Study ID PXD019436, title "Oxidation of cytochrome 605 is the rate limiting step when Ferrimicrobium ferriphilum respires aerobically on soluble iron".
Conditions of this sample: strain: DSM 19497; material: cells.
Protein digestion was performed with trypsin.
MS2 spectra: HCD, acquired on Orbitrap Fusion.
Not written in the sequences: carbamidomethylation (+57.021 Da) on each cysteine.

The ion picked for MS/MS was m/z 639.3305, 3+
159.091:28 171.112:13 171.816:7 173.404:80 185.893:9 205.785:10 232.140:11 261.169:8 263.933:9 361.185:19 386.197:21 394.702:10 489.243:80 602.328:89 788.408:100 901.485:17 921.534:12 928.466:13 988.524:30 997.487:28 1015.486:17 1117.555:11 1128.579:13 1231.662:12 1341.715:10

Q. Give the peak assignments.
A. 232.140 -> y2 +GR; 361.185 -> y3 +E; 489.243 -> y4 +Q; 602.328 -> y5 +I; 788.408 -> y6 +W; 394.702 -> y6^2; 901.485 -> y7 +L; 988.524 -> y8 +S; 1117.555 -> y9 +E; 171.112 -> b2 +AV; 928.466 -> b9; 1015.486 -> b10 +S; 1128.579 -> b11 +L; 386.197 -> y6-NH3^2; 997.487 -> b10-H2O; 159.091 -> Imm-W

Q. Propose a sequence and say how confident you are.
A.
* AVGDLTELESLWIQEGR (99%)

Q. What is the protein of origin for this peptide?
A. Transketolase (tkt3, A0A0D8FUT9), residues 934 to 950.

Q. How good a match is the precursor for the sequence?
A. Theoretical m/z 639.3302; mass error +0.5 ppm.

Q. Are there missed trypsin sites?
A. Zero missed sites.

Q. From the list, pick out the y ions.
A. y2, y3, y4, y5, y6, y7, y8 and y9.